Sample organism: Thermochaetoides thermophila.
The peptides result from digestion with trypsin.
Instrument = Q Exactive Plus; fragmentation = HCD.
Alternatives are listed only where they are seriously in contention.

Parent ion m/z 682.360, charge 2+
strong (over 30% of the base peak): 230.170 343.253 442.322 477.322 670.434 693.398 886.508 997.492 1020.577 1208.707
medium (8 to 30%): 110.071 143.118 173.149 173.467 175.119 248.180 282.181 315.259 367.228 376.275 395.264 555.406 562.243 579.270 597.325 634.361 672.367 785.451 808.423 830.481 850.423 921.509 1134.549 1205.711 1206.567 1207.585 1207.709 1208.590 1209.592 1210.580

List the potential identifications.
[+229.1629]-HFGTLPFC[+57.0215]R (confidence 0.99)

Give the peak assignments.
[(230.170, "whole tag"), (997.492, "y8"), (175.119, "y1"), (367.228, "b1"), (785.451, "b5"), (850.423, "y7"), (672.367, "b4"), (562.243, "y4-NH3"), (110.071, "immonium H"), (579.270, "y4")]
Likely also present: [+229.1629]-IVLDTDTK[+229.1629] [z=2] - y1 376.275, b2 442.322, y2 477.322, b3 555.406, b4 670.434, y4 693.398, y5 808.423, b6 886.508, y6 921.509, y7 1020.577